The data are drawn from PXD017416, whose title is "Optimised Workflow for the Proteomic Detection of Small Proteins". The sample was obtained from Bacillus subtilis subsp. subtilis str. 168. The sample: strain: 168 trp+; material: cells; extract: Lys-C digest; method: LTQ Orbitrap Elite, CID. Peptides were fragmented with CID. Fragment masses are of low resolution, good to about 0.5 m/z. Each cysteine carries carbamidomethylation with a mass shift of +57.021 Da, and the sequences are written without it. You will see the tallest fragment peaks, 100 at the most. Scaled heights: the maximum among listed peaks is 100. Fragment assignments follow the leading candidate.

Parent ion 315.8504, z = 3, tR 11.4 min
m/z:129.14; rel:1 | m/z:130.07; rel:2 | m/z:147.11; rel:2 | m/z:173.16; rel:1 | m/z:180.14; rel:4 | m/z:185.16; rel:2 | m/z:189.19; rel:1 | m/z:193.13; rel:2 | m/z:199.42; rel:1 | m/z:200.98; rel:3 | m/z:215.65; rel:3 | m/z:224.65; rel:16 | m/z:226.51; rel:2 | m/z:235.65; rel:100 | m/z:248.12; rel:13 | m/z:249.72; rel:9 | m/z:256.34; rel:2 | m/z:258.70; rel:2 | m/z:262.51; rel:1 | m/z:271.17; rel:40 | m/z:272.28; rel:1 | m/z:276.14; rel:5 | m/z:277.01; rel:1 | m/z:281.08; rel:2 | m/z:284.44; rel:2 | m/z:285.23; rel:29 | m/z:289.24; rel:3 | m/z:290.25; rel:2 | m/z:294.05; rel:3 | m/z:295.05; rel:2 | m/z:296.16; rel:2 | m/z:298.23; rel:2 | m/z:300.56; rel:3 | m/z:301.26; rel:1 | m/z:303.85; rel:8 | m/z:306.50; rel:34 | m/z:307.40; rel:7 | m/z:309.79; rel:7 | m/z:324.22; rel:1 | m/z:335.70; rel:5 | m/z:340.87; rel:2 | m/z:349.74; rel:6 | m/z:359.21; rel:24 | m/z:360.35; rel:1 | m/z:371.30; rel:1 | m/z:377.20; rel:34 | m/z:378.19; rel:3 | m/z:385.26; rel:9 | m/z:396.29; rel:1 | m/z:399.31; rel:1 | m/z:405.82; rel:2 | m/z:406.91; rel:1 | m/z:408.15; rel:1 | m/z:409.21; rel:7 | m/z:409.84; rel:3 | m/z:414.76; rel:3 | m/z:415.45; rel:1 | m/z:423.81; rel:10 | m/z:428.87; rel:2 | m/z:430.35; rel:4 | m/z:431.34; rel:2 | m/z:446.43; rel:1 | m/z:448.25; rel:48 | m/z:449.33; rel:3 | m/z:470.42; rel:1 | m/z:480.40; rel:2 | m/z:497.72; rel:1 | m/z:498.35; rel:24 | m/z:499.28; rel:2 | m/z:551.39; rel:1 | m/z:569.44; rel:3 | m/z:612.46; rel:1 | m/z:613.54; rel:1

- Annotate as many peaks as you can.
  y2 +TK = 248.12, y3 +E = 377.20, y4 +A = 448.25, y4++ = 224.65, y7++ +REI = 423.81, b3 +VRE = 385.26, b4 +I = 498.35, b4++ = 249.72, b5 +A = 569.44, b5++ = 285.23, b6++ +E = 349.74, y3-H2O = 359.21, y3-H2O M+1 = 360.35, y3 M+1 = 378.19, y4 M+1 = 449.33, b4 M+1 = 499.28

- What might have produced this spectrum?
  #1 VREIAETK, 0.99

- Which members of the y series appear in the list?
  y2, y3, y4 and y7.